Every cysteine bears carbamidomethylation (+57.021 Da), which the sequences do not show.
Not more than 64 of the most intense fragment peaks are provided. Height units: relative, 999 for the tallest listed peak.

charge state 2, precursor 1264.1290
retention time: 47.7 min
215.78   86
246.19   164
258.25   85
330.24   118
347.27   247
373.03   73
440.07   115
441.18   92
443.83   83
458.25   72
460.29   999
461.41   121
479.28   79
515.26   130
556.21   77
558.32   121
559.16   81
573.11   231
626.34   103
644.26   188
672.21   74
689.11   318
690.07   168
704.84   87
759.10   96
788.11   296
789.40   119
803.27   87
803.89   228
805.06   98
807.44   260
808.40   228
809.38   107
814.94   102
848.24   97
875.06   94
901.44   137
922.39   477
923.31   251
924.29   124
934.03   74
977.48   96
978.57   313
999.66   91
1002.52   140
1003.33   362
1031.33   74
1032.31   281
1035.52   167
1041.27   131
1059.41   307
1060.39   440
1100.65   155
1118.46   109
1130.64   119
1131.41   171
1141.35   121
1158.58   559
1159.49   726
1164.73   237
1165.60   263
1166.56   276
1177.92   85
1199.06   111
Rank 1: ISKEDAYDHVFGYTIVNDITAR [almost certain]
Calculated monoisotopic mass: 2526.2391 Da | Cleavages seen: 14 of 21 | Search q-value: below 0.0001 | Organism: Bacillus subtilis | Neutral mass: 2526.243 Da
Assignments:
246.19 → y2
330.24 → y3-NH3
347.27 → y3
458.25 → b4
460.29 → y4
461.41 → y4 isotope
556.21 → b5-NH3
558.32 → y5-NH3
573.11 → b5
626.34 → b6-H2O
644.26 → b6
672.21 → y6-NH3
689.11 → y6
690.07 → y6 isotope
789.40 → b7-H2O
807.44 → b7
901.44 → y8
922.39 → b8
923.31 → b8 isotope
1002.52 → y9
1031.33 → a9
1035.52 → y18++
1059.41 → b9
1130.64 → a10
1141.35 → b10-NH3
1158.58 → b10
1165.60 → y10

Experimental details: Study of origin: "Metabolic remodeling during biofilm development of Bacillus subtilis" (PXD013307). Organism: Bacillus subtilis subsp. subtilis NCIB 3610 = ATCC 6051 = DSM 10. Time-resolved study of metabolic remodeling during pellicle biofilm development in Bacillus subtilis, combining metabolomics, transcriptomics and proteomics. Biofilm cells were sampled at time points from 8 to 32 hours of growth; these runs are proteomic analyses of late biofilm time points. The peptides result from digestion with trypsin. Fragmentation type: HCD. Fragments were measured at unit resolution, so match them within 0.5 m/z.